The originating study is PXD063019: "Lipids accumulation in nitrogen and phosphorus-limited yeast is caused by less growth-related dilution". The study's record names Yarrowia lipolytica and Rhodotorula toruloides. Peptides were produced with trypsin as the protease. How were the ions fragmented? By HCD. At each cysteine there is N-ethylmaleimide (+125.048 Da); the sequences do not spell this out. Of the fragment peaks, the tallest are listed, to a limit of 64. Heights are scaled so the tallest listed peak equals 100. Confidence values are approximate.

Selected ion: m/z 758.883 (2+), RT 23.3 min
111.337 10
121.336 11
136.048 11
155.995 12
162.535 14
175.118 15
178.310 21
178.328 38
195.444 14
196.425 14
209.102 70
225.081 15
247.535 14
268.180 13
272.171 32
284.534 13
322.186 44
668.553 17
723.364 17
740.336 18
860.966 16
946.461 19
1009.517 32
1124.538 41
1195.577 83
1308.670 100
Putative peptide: AHLADAQAANEHLR
Confidence in the match: probable
Mods: none
Chemical formula: C63H101N23O21
Intensity explained: 57%
Bonds covered: 6 of 13
Precursor neutral mass: 1515.751 Da
Residues the ladder does not order: A6-L13
Explained peaks: 175.118 y1, 1009.517 y9, 1124.538 y10, 1195.577 y11, 1308.670 y12, 723.364 y13 2+, 209.102 b2, 322.186 b3